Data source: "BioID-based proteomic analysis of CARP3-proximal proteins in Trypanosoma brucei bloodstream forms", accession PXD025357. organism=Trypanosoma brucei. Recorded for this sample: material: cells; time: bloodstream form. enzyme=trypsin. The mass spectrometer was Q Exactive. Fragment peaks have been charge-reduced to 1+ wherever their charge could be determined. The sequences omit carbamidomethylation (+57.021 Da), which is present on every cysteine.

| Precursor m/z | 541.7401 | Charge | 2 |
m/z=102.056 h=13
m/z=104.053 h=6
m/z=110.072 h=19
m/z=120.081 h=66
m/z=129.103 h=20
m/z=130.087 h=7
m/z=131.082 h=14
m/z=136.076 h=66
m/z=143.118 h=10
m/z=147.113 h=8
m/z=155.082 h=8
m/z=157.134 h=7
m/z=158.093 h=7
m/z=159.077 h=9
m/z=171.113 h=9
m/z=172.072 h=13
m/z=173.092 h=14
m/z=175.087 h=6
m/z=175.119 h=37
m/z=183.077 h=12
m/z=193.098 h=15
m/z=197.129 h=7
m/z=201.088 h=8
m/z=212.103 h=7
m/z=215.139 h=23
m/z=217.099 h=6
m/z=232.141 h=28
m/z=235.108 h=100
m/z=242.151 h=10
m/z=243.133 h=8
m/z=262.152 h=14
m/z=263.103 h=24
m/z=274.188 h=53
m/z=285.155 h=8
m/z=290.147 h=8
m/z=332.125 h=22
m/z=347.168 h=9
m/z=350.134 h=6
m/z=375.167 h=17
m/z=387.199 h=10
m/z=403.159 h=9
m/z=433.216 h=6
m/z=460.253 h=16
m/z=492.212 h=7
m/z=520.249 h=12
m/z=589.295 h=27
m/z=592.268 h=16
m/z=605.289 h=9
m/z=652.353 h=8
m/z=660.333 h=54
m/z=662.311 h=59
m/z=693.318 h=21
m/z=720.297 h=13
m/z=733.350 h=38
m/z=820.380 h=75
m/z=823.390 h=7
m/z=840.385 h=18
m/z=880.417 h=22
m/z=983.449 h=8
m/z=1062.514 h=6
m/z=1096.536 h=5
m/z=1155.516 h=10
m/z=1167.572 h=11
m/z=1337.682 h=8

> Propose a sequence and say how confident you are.
DFSAGSEDVR (almost certain)

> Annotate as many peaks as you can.
102.056 -> imm E, 120.081 -> imm F, 131.082 -> internal SA-CO, 158.093 -> y(1)-NH3, 159.077 -> internal SA, 175.119 -> y(1), 235.108 -> a(2), 263.103 -> b(2), 274.188 -> y(2), 332.125 -> b(3)-H2O, 350.134 -> b(3), 403.159 -> b(4)-H2O, 605.289 -> y(5), 662.311 -> y(6), 733.350 -> y(7), 820.380 -> y(8)

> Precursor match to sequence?
The mass error is -1.8 ppm, as the calculated m/z is 541.7411.